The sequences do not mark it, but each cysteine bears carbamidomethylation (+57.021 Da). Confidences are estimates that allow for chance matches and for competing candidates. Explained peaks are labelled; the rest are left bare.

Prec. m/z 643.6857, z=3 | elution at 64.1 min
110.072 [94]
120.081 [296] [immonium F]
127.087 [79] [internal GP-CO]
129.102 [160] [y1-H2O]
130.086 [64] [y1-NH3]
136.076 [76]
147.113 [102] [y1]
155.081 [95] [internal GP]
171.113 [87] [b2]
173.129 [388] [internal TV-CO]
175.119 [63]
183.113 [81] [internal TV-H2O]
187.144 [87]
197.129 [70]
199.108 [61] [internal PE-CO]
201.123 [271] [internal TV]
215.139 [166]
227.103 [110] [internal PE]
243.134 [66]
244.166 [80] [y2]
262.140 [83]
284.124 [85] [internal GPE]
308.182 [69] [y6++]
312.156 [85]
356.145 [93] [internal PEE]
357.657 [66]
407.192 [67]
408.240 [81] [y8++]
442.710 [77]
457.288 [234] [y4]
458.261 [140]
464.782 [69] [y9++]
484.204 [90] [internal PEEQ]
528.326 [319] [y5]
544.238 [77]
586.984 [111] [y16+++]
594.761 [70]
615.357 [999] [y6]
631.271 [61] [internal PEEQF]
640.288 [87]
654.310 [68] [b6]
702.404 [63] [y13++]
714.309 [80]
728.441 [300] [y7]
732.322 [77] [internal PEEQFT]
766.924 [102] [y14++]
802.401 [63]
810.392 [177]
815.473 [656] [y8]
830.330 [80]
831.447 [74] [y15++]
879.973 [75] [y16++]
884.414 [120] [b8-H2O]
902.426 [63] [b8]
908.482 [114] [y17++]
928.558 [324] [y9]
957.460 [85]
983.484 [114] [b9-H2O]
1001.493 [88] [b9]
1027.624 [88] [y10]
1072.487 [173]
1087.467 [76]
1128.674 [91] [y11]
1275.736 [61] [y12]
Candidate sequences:
1) LGPEEQFTVLSLSAGRPK - high, 99%
Chemical formula: C86H141N23O27; Backbone bonds with an ion: 16 of 17; Source protein: Major vault protein (MVP, Q14764); Location: 489-506; Measured neutral mass: 1928.035 Da

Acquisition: The sample material stems from Homo sapiens. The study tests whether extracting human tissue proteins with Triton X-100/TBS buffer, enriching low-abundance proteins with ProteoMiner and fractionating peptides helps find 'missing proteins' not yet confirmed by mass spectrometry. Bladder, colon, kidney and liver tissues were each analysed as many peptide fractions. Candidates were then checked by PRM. Conditions of this sample: material: kidney tissue; method: LC-MS/MS, Q Exactive HF. The spectra were recorded with HCD fragmentation.